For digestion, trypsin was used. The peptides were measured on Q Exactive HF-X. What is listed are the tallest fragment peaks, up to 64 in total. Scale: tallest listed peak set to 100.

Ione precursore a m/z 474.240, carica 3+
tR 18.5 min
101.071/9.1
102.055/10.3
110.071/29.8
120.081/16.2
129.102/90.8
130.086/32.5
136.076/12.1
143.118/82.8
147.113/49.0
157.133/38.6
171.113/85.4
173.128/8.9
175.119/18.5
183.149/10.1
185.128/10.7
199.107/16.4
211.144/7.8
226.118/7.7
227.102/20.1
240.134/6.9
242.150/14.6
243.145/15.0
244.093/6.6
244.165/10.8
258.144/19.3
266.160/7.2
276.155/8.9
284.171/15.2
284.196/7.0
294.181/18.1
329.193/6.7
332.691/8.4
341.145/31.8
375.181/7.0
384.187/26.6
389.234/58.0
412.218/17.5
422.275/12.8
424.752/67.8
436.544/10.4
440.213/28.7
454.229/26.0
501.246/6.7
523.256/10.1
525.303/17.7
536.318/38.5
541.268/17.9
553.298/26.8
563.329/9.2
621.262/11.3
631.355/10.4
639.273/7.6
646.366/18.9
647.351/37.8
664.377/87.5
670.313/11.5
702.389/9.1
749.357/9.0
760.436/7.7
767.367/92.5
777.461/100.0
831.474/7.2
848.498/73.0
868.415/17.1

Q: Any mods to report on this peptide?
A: The answer is no.

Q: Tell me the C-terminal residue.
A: K, that is, lysine.

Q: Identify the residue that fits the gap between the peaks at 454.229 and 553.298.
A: Observed 99.069, residue mass 99.068, matched to valine (V).

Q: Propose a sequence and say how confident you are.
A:
1. LPENVTPEEQHK, 99%

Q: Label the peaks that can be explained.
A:
imm. Q 101.07
imm. E 102.06
imm. H 110.07
y1-H2O 129.10
y1-NH3 130.09
y1 147.11
a2 183.15
b2 211.14
y2-H2O 266.16
y2 284.17
internal PEN 341.15
y6-H2O^2 375.18
y6^2 384.19
internal NVTP 412.22
y11^3 436.54
internal PENV 440.21
b4 454.23
y4-H2O 523.26
a5 525.30
y4 541.27
b5 553.30
internal PEEQH 621.26
y5 670.31
y6-H2O 749.36
y6 767.37
y7 868.42
Further peaks fit a co-eluting peptide: VAIQNKFK, charge 2, m/z 474.29; its peaks: b2 171.11, b3 284.20, y2 294.18, y3 422.28, y4 536.32, y5 664.38, y6 777.46, y7 848.50